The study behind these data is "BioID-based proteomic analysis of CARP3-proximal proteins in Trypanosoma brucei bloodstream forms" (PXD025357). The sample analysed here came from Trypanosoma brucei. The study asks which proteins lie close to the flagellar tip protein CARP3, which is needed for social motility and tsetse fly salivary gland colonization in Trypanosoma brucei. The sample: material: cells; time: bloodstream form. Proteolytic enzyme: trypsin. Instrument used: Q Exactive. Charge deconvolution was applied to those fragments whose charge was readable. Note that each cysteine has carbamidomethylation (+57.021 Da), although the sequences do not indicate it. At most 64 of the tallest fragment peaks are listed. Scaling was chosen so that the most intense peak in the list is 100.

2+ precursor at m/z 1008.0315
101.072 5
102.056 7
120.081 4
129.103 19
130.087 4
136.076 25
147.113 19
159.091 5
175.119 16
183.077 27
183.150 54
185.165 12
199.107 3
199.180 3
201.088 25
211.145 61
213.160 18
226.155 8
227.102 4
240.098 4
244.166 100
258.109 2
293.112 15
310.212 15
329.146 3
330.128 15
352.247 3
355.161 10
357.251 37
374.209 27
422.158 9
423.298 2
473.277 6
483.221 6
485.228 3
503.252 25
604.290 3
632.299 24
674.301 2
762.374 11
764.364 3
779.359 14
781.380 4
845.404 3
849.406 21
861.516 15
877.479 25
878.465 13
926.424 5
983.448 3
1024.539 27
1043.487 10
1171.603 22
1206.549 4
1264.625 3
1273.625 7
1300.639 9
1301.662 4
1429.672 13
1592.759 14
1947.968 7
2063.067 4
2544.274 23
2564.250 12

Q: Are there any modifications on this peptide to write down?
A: Negative.

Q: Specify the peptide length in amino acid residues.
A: 17 residues.

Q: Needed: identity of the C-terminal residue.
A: Lysine (K)

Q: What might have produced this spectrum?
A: {"VLPLYEEFFGSNYVLPK": 0.99}

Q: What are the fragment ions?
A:
102.056,immonium E
120.081,immonium F
129.103,y1-H2O
130.087,y1-NH3
136.076,immonium Y
147.113,y1
185.165,a2
213.160,b2
226.155,y2-H2O
244.166,y2
310.212,b3
357.251,y3
374.209,int(PLY)
422.158,int(YEE)
423.298,b4
473.277,int(YVLP)
503.252,int(PLYE)
779.359,int(PLYEEF)
877.479,y8
1024.539,y9
1171.603,y10
1264.625,b11-H2O
1300.639,y11
1592.759,y13

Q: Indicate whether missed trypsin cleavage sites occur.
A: No.

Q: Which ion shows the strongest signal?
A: The signal at m/z 244.166 is annotated y2: the last 2 residues (PK), charge 1+.

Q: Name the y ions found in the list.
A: y1, y2, y3, y8, y9, y10, y11 and y13.